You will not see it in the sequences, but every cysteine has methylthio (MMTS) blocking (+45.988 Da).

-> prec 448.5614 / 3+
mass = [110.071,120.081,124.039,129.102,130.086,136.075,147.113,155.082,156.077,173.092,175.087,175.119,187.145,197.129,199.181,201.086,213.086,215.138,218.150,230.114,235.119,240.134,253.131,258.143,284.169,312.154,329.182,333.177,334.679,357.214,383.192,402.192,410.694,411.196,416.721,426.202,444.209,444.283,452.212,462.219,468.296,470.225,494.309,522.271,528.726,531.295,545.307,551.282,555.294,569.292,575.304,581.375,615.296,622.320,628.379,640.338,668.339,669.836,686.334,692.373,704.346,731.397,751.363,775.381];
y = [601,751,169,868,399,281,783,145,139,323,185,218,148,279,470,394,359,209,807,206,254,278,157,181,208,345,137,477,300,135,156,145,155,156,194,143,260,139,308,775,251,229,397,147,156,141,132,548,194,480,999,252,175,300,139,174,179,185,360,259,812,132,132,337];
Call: EKPDVAEIEDAK
Est. probability: 0.99
Theoretical neutral mass: 1342.6616 Da
Intensity explained: 55%
Bonds covered: 9 of 11
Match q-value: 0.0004
Order not fixed by the main ion series: E1-K2, P3-D4
Annotated peaks:
y5: 575.30
y1-H2O: 129.10
y6: 704.35
y2: 218.15
y1: 147.11
y4: 462.22
b5-H2O: 551.28
b5: 569.29
y3: 333.18
y1-NH3: 130.09
int. AE: 201.09
y6-H2O: 686.33
int. PD: 213.09
b6-NH3++: 312.15
y7: 775.38
int. AE-CO: 173.09
b4-H2O: 452.21
b6-H2O: 622.32
b2-H2O: 240.13
y4-H2O: 444.21
b4: 470.23
b2: 258.14
int. PDVA: 383.19
b7-H2O: 751.36

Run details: The sample is from Rattus norvegicus. Sample conditions: strain: BXH6 recombinant inbred; material: liver; genotype: Tuft1 nonsense mutant. Proteolysis was carried out with trypsin. The spectra come from Orbitrap Exploris 480, and fragmentation was by HCD.